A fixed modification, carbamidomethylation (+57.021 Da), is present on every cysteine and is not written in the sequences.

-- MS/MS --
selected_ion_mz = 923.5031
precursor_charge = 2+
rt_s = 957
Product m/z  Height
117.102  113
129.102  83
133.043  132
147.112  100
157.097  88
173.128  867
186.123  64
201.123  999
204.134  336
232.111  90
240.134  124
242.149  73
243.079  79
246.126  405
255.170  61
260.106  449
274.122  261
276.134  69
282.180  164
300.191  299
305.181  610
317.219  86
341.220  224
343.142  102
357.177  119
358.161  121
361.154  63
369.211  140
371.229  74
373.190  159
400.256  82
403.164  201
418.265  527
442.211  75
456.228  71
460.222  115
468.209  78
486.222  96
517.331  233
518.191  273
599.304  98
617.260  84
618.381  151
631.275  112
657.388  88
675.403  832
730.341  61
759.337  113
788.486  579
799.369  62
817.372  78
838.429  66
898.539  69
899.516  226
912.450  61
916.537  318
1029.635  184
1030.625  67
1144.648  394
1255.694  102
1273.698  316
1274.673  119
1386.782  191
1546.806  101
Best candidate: SIVCLEDLQIGTVLTGK
Certainty: firm
Modifications: only the fixed ones; Chemical formula: C80H140N20O27S; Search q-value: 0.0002; Neutral mass: 1844.992 Da; Order taken from the database: S1-I2
Peak labels: 147.112 = y1, 204.134 = y2, 305.181 = y3, 418.265 = y4, 517.331 = y5, 618.381 = y6, 675.403 = y7, 788.486 = y8, 916.537 = y9, 1029.635 = y10, 1144.648 = y11, 1273.698 = y12, 1386.782 = y13, 1546.806 = y14, 201.123 = b2, 300.191 = b3, 460.222 = b4, 817.372 = b7, 129.102 = y1-H2O, 186.123 = y2-H2O, 400.256 = y4-H2O, 657.388 = y7-H2O, 898.539 = y9-H2O, 899.516 = y9-NH3, 1255.694 = y12-H2O, 282.180 = b3-H2O, 442.211 = b4-H2O, 799.369 = b7-H2O, 912.450 = b8-H2O, 173.128 = a2, 232.111 = int(VC-CO), 242.149 = int(LQ), 246.126 = int(CL-CO), 260.106 = int(VC), 274.122 = int(CL), 357.177 = int(DLQ), 358.161 = int(LED), 371.229 = int(IGTV), 373.190 = int(IVC), 403.164 = int(CLE), 486.222 = int(EDLQ), 518.191 = int(CLED), 133.043 = Imm-C(cam)

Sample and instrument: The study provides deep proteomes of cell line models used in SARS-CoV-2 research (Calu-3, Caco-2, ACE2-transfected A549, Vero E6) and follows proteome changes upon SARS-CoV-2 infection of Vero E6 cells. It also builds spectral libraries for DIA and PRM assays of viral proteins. Experimental condition: material: cells. The digest was prepared with trypsin. Data acquired on Orbitrap Fusion Lumos.